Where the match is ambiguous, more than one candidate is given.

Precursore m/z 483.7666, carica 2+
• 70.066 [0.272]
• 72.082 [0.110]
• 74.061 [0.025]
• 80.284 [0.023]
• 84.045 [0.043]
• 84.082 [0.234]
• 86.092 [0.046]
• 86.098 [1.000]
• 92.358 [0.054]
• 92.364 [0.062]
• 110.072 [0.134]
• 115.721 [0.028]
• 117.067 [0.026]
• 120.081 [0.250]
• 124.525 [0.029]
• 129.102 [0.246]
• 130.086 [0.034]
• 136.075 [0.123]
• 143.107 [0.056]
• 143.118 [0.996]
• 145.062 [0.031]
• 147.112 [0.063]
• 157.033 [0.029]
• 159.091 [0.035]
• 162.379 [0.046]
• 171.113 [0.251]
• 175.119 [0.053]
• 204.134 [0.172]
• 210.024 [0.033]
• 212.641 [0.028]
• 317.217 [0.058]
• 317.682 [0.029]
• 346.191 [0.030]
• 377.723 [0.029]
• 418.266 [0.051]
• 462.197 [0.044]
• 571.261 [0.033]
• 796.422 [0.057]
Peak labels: {"y(1)+": 147.112, "y(2)+": 204.134, "y(3)+": 317.217, "y(4)+": 418.266, "y(8)+": 796.422, "b(2)+": 171.113, "y(1)-H2O+": 129.102, "y(1)-NH3+": 130.086, "y(6)-H2O++": 317.682, "y(7)-H2O++": 346.191, "a(2)+": 143.118, "internal-SG-CO": 117.067, "internal-SG": 145.062, "imm(T)": 74.061, "imm(K-NH3)": 84.082, "imm(L/I)": 86.098, "imm(F)": 120.081}
Best hit: GLSGSFTIGK 99%
Formula: C43H71N11O14
Share of listed intensity explained: 73%
Bond coverage: 5 of 9
Precursor neutral mass: 965.519 Da

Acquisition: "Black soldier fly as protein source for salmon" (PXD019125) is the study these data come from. Organism: Salmo salar. The study tested how diets with graded levels of black soldier fly larvae meal or paste, replacing part of the protein of a fishmeal and plant protein control diet, affect gut health, immune response and the skin mucus proteome of pre-smolt Atlantic salmon. Seven diets (two controls, three larvae meal levels, two larvae paste levels) were fed to triplicate tanks for seven weeks, and skin mucus from three fish per diet was analysed by label-free proteomics. Sample details: material: skin mucus; time: 7 weeks of feeding. Digestion: trypsin. Fragmentation by HCD; spectra measured on Q Exactive.